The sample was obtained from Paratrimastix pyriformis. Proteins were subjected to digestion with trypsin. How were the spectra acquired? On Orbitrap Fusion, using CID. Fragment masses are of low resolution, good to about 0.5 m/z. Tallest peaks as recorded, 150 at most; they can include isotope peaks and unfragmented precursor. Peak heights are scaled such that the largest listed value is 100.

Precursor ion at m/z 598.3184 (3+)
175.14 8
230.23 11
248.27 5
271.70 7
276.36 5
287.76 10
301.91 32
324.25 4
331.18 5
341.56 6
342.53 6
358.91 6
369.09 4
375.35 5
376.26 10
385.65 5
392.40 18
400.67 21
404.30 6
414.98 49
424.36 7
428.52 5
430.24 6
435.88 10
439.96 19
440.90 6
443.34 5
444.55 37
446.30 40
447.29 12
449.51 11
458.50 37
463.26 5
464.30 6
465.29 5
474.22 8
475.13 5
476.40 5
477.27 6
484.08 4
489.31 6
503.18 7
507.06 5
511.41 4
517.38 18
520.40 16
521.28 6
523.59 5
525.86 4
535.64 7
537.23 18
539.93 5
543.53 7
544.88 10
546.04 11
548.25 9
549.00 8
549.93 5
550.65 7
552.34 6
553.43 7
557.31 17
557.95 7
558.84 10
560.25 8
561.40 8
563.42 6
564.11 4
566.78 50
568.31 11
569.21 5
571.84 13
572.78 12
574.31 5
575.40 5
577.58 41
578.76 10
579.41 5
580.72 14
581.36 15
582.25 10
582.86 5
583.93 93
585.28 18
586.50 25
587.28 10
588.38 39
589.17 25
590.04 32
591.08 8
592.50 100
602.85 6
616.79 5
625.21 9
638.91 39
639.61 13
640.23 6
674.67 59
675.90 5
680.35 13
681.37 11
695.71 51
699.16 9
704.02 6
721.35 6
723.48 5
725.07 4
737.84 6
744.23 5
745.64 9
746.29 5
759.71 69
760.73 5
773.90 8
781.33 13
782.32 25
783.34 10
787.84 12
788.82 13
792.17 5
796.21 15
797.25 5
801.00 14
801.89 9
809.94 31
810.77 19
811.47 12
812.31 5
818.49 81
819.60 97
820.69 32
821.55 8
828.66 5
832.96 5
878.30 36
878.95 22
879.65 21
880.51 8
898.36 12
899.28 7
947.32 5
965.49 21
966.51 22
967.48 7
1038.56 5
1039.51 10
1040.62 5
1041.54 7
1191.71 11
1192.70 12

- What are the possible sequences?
  [TMT6plex]-TDRPESPTYLQTR (99%)

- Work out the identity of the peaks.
    175.14 y1+
  301.91 b3++
  331.18 b1+
  404.30 y3+
  414.98 b5++
  439.96 y7++
  446.30 b2+
  447.29 b2+ M+1
  458.50 b6++
  517.38 y4+
  548.25 y9++ or b8-H2O++
  557.31 b8++
  585.28 b3-NH3+
  592.50 parent-H2O+++
  638.91 b9++
  674.67 y11++
  680.35 y5+
  695.71 b10++
  759.71 b11++
  781.33 y6+
  809.94 b12++
  811.47 b5-NH3+
  812.31 b5-NH3+ M+1
  878.30 y7+
  965.49 y8+
  1191.71 y10+

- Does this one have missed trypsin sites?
  Missed cleavages: none.